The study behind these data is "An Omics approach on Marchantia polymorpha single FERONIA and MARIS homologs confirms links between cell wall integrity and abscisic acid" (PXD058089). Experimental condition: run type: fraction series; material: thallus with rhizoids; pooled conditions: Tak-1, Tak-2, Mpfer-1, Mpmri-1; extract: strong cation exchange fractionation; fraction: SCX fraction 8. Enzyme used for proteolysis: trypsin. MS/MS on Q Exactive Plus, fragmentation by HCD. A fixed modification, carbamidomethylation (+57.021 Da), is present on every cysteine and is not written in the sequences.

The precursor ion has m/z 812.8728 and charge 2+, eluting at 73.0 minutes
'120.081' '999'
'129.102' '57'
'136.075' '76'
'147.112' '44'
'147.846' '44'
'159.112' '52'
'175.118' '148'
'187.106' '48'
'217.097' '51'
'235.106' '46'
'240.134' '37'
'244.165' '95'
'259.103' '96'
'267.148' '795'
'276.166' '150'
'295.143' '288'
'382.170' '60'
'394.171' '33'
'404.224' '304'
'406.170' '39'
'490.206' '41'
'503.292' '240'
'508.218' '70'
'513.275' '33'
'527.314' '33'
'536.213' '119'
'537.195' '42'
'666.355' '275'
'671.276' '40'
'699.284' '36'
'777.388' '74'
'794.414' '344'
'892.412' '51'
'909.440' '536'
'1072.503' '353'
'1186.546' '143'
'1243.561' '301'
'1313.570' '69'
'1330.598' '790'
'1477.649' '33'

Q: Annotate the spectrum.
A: 175.118 (y1 +R); 276.166 (y2 +T); 404.224 (y3 +Q); 503.292 (y4 +V); 666.355 (y5 +Y); 794.414 (y6 +Q); 909.440 (y7 +D); 1072.503 (y8 +Y); 1186.546 (y9 +N); 1243.561 (y10 +G); 1330.598 (y11 +S); 295.143 (b2 +FF); 777.388 (y6-NH3); 892.412 (y7-NH3); 1313.570 (y11-NH3); 536.213 (b5-NH3); 267.148 (a2); 217.097 (int(FS-H2O)); 235.106 (int(FS)); 259.103 (int(SGN)); 406.170 (int(FSGN)); 120.081 (immonium F); 136.075 (immonium Y)

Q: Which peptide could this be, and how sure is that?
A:
1. FFSGNYDQYVQTR (very strong)

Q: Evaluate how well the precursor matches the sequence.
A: With a calculated m/z of 812.8732, the error comes to -0.4 ppm.

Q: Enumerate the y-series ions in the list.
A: y1, y2, y3, y4, y5, y6, y7, y8, y9, y10 and y11.

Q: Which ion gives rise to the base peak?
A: That peak, m/z 120.081, is immonium F: the immonium ion of phenylalanine.

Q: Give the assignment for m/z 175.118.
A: You are looking at y1 at m/z 175.118, which corresponds to the last residue (R), charge 1+.